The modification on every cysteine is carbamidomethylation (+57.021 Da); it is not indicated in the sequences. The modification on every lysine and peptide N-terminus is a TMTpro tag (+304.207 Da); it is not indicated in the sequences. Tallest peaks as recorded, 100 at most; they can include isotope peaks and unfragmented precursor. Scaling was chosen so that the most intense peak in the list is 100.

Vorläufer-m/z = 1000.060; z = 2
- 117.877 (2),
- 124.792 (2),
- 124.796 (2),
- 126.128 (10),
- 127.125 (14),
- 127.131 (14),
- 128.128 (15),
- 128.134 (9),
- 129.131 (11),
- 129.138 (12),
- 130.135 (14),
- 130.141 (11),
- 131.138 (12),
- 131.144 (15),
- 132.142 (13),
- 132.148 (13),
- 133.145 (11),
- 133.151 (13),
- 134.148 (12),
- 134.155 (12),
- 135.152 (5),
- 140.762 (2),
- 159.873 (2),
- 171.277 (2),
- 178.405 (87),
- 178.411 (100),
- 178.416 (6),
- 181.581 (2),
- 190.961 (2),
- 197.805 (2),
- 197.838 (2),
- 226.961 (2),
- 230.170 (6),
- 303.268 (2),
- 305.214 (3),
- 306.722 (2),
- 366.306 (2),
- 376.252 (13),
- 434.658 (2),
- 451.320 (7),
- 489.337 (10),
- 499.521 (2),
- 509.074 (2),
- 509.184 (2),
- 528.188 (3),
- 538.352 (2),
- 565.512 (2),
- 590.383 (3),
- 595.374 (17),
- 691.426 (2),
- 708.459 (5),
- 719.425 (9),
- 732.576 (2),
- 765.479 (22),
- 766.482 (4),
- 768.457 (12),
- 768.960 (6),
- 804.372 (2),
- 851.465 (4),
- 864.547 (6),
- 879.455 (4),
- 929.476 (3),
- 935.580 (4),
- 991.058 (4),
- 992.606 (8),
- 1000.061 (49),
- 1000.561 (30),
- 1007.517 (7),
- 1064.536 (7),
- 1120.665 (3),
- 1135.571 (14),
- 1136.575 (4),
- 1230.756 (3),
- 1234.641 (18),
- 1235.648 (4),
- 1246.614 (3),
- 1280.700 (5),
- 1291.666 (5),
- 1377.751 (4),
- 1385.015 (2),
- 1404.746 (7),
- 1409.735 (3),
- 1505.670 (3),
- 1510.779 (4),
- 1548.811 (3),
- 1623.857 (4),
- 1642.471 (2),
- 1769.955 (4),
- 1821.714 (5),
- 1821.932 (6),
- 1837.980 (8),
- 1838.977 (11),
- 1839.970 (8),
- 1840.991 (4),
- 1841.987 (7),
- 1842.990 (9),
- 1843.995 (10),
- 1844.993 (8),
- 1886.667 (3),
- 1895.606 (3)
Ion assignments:
  451.32 y1
  538.35 y2
  595.37 y3
  708.46 y4
  765.48 y5
  864.55 y6
  935.58 y7
  992.61 y8
  1120.67 y9
  1280.70 y10
  1409.74 y11
  1510.78 y12
  1623.86 y13
  376.25 b1
  489.34 b2
  590.38 b3
  719.43 b4
  879.46 b5
  1007.52 b6
  1064.54 b7
  1135.57 b8
  1234.64 b9
  1291.67 b10
  1404.75 b11
  1548.81 b13
  691.43 y4-NH3
  851.47 a5
  991.06 parent-H2O^2
  1000.06 parent^2
  305.21 cleaved tag
  126.13 reporter ion
  127.13 reporter ion
  127.13 reporter ion
  128.13 reporter ion
  128.13 reporter ion
  129.13 reporter ion
  129.14 reporter ion
  130.14 reporter ion
  130.14 reporter ion
  131.14 reporter ion
  131.14 reporter ion
  132.14 reporter ion
  132.15 reporter ion
  133.15 reporter ion
  133.15 reporter ion
  134.15 reporter ion
  134.16 reporter ion
  135.15 reporter ion
  766.48 y5 13C
  1000.56 parent^2 13C
  1136.58 b8 13C
  1235.65 b9 13C
Putative peptide: ALTECQGAVGLGSK
Confidence in the match: 99%
Elemental formula: C73[13C]14H149N19[15N]4O27S; Theoretical neutral mass: 1998.1065 Da; Protein: tRNA selenocysteine 1-associated protein 1 (TRNAU1AP, Q9NX07); Location: 153-166; Organism: Homo sapiens; Stretches of unproven order: none

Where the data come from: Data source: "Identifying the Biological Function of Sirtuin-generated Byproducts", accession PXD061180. Sample species: Homo sapiens. Conditions of this sample: strain: HCT116; material: cell lysate; extract: soluble fraction after 48-58 °C heat gradient; multiplexed treatments: water control, O-acetyl-ADP-ribose, ADP-ribose, nicotinamide, NAD, AMP (1 mM each). The digesting enzyme was trypsin. How were the spectra acquired? On Orbitrap Fusion Lumos, using HCD.